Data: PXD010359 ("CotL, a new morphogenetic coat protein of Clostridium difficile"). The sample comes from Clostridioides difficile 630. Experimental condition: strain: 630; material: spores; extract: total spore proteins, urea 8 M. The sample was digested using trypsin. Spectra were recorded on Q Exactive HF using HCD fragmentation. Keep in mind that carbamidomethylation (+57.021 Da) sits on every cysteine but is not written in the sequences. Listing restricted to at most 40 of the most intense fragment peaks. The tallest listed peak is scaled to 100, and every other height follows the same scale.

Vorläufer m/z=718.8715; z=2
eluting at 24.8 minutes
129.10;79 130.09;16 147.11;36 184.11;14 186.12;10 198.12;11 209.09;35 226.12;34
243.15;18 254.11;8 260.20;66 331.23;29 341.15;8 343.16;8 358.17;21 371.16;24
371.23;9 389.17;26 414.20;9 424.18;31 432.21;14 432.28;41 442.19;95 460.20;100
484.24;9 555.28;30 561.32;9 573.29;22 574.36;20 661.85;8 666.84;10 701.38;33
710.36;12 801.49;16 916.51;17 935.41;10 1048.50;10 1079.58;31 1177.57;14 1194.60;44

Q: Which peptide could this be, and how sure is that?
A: {"NKDYDNIGKEIK": "confident, 99%"}

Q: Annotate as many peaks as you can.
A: 129.10 [y1-H2O], 130.09 [y1-NH3], 147.11 [y1], 226.12 [b2-NH3], 243.15 [b2], 260.20 [y2], 341.15 [b3-NH3], 343.16 [DNI internal], 358.17 [b3], 371.23 [y3-H2O], 574.36 [y5], 661.85 [y11++], 710.36 [parent-NH3++], 801.49 [y7], 916.51 [y8], 1048.50 [b9], 1079.58 [y9], 1177.57 [b10], 1194.60 [y10]

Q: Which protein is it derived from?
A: Deoxyribose-phosphate aldolase (deoC, Q18C22), residues 99 to 110.